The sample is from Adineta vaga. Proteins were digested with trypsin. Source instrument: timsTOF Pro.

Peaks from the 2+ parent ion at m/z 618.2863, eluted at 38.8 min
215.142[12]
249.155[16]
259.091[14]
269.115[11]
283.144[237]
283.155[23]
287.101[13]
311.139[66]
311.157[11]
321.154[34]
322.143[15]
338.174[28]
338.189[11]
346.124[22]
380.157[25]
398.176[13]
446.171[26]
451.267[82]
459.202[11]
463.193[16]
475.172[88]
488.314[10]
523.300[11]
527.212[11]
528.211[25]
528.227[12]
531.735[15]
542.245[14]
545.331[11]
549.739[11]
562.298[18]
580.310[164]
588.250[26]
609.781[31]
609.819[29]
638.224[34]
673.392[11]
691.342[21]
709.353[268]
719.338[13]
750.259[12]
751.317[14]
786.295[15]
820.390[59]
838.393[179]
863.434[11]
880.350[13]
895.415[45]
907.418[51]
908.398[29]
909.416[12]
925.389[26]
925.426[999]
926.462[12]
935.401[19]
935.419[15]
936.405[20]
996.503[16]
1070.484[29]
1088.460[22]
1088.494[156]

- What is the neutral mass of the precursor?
  Using (m/z − 1.00728) × 2, the mass is 1234.558 Da.

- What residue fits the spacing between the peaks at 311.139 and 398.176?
  The residue matching the gap of 87.037 is serine (S), residue mass 87.032.

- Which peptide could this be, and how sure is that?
  FYSEEELYR [almost certain, 99%]

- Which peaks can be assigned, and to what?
  259.09 EE internal, 283.14 a2, 311.14 b2, 321.15 y2-NH3, 346.12 SEE internal, 380.16 b3-H2O, 398.18 b3, 451.27 y3, 527.21 b4, 562.30 y4-H2O, 580.31 y4, 691.34 y5-H2O, 709.35 y5, 820.39 y6-H2O, 838.39 y6, 907.42 y7-H2O, 908.40 y7-NH3, 925.43 y7, 1070.48 y8-H2O, 1088.49 y8

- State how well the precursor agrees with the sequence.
  With a calculated m/z of 618.2826, the error comes to +6.0 ppm.